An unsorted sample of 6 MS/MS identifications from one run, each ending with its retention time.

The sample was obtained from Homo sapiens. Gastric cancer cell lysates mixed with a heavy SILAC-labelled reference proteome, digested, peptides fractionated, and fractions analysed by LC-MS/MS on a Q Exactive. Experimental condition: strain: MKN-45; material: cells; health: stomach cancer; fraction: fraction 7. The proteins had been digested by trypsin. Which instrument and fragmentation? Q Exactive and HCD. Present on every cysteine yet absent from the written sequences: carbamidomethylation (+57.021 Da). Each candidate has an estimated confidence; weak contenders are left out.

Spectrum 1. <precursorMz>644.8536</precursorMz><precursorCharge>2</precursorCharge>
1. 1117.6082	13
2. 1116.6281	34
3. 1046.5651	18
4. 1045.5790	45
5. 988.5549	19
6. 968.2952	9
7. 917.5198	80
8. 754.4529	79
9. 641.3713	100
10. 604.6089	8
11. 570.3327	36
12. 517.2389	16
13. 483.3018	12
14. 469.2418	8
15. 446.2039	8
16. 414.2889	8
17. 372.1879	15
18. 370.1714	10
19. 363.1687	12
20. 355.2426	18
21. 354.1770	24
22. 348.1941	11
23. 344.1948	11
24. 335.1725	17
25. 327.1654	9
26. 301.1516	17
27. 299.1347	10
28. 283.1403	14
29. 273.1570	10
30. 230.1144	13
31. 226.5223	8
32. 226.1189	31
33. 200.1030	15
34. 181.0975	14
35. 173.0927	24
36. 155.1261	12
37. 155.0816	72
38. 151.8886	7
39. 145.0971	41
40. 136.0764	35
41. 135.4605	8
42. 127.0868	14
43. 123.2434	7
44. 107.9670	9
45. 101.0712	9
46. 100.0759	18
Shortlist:
#1 ATAGAYIASQTVK(+8), confident, 99%
Marked peaks: 101.0712: immonium Q | 136.0764: immonium Y | 145.0971: a2 | 155.0816: b2-H2O | 155.1261: y1 | 173.0927: b2 | 200.1030: internal-AGA | 226.1189: b3-H2O | 230.1144: internal-QT | 273.1570: a4 | 283.1403: b4-H2O | 301.1516: b4 | 344.1948: a5 | 348.1941: internal-AYI | 354.1770: b5-H2O | 355.2426: y3 | 363.1687: internal-AGAY | 372.1879: b5 | 483.3018: y4 | 517.2389: b6-H2O | 570.3327: y5 | 641.3713: y6 | 754.4529: y7 | 917.5198: y8 | 988.5549: y9 | 1045.5790: y10
Recorded at 43.5 min

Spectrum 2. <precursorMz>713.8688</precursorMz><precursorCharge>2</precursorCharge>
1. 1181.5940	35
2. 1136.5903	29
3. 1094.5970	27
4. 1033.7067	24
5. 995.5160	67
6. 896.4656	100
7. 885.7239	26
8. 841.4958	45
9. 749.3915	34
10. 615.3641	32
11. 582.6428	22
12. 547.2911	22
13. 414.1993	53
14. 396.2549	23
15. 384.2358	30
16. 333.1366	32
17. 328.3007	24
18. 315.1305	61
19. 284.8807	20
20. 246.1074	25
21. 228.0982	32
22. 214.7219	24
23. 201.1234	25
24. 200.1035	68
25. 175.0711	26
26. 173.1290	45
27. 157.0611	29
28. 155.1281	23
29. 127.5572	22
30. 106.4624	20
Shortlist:
#1 SSASVVFTTYTQK(+8), confident, 99%
Marked peaks: 155.1281: y1 | 157.0611: b2-H2O | 175.0711: b2 | 228.0982: b3-H2O | 246.1074: b3 | 315.1305: b4-H2O | 333.1366: b4 | 384.2358: y3 | 414.1993: b5-H2O | 547.2911: y4 | 749.3915: y6 | 896.4656: y7 | 995.5160: y8 | 1094.5970: y9
Recorded at 86.4 min

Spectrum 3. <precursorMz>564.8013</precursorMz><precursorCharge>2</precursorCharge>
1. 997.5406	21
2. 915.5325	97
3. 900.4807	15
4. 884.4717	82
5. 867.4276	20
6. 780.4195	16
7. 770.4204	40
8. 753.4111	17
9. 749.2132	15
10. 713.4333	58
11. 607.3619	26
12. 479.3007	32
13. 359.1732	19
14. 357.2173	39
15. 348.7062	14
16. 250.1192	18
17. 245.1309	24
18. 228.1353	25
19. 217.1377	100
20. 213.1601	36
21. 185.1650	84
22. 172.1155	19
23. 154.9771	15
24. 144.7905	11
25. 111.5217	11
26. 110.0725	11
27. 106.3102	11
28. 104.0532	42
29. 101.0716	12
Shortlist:
#1 MLNYQGLQR(+6), confident, 99%
Marked peaks: 101.0716: immonium Q | 104.0532: immonium M | 217.1377: a2 | 228.1353: internal-LN | 245.1309: b2 | 359.1732: b3 | 479.3007: y4 | 607.3619: y5 | 770.4204: y6 | 867.4276: y7-NH3 | 884.4717: y7 | 997.5406: y8
Recorded at 51.4 min

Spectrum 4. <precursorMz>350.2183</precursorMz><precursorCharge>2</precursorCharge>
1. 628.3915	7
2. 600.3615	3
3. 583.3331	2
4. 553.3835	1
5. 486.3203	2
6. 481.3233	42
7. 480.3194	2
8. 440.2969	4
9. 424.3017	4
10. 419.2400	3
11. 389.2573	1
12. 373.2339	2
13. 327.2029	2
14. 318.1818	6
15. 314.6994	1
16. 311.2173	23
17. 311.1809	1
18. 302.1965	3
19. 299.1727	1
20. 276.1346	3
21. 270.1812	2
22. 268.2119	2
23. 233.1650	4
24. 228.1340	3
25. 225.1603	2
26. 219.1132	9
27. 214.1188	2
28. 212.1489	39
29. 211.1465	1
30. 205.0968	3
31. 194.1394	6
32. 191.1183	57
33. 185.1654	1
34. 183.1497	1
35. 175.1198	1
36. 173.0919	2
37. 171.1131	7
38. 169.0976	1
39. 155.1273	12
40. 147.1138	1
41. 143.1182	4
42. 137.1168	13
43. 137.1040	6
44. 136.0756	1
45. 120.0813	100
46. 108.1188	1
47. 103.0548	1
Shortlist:
#1 AFGLVGK(+8), confident, 99%
Marked peaks: 120.0813: immonium F | 137.1168: y1-H2O | 143.1182: internal-GL-CO | 155.1273: y1 | 171.1131: internal-GL | 191.1183: a2 | 194.1394: y2-H2O | 205.0968: internal-FG | 212.1489: y2 | 219.1132: b2 | 270.1812: internal-GLV | 276.1346: b3 | 311.2173: y3 | 314.6994: y6 2+ | 318.1818: internal-FGL | 327.2029: internal-GLVG | 424.3017: y4 | 481.3233: y5 | 628.3915: y6
Recorded at 42.2 min

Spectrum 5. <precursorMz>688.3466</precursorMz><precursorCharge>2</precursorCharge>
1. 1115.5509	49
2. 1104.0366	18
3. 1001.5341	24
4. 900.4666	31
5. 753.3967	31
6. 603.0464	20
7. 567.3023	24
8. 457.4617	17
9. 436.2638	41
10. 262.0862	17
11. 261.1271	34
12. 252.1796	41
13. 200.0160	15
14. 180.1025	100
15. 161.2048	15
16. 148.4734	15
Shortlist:
#1 IM(ox)NTFSVMPSPK(+8), confident, 99%
Marked peaks: 252.1796: y2 | 261.1271: b2 | 262.0862: internal-M(ox)N | 436.2638: y4 | 567.3023: y5 | 753.3967: y7 | 900.4666: y8 | 1001.5341: y9 | 1115.5509: y10
Recorded at 67.1 min

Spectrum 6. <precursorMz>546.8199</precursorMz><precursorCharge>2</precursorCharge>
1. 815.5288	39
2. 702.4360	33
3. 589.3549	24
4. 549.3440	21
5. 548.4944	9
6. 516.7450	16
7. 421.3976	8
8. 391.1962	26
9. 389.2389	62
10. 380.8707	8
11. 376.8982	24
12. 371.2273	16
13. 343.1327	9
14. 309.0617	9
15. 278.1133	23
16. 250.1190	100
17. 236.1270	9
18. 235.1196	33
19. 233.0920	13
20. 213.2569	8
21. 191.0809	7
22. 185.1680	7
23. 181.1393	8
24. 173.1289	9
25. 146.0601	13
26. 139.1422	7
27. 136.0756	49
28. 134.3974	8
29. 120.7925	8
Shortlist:
#1 NYLLSLPHK(+8), confident, 98%
Marked peaks: 136.0756: immonium Y | 235.1196: internal-PH | 250.1190: a2 | 278.1133: b2 | 371.2273: y3-H2O | 389.2389: y3 | 391.1962: b3 | 589.3549: y5 | 702.4360: y6 | 815.5288: y7
Recorded at 66.8 min